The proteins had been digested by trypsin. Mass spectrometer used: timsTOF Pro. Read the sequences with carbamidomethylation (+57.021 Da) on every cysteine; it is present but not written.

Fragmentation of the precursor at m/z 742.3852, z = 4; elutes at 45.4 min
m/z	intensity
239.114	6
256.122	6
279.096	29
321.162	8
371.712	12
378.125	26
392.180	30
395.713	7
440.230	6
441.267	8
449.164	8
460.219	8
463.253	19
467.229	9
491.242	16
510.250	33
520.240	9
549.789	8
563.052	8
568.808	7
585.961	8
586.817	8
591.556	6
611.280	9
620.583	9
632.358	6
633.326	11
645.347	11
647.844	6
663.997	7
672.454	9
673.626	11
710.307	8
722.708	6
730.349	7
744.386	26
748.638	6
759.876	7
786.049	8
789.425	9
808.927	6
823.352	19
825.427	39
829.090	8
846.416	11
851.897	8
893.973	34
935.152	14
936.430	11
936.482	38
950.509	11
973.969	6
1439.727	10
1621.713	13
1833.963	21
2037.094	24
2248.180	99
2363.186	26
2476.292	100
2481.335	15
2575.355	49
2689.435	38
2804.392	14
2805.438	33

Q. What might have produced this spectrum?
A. YDLVLDPNHLGLTIHESIGHPLELDR (confidence 0.99)

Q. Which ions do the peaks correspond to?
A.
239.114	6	unknown
256.122	6	unknown
279.096	29	b2
321.162	8	unknown
371.712	12	y6^2
378.125	26	unknown
392.180	30	b3
395.713	7	unknown
440.230	6	y7^2
441.267	8	internal DLVL
449.164	8	unknown
460.219	8	unknown
463.253	19	a4
467.229	9	unknown
491.242	16	b4
510.250	33	unknown
520.240	9	unknown
549.789	8	unknown
563.052	8	unknown
568.808	7	y10^2
585.961	8	unknown
586.817	8	unknown
591.556	6	unknown
611.280	9	unknown
620.583	9	unknown
632.358	6	unknown
633.326	11	y11^2
645.347	11	y5
647.844	6	unknown
663.997	7	unknown
672.454	9	unknown
673.626	11	unknown
710.307	8	unknown
722.708	6	unknown
730.349	7	unknown
744.386	26	unknown
748.638	6	unknown
759.876	7	unknown
786.049	8	unknown
789.425	9	unknown
808.927	6	y14^2
823.352	19	unknown
825.427	39	unknown
829.090	8	unknown
846.416	11	unknown
851.897	8	unknown
893.973	34	y16^2
935.152	14	y25^3
936.430	11	unknown
936.482	38	y8
950.509	11	y17^2
973.969	6	unknown
1439.727	10	unknown
1621.713	13	unknown
1833.963	21	unknown
2037.094	24	y18
2248.180	99	y20
2363.186	26	y21
2476.292	100	y22
2481.335	15	unknown
2575.355	49	y23
2689.435	38	unknown
2804.392	14	unknown
2805.438	33	unknown

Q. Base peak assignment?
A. The signal at m/z 2476.292 corresponds to y22, namely the last 22 residues (LDPNHLGLTIHESIGHPLELDR), charge 1+.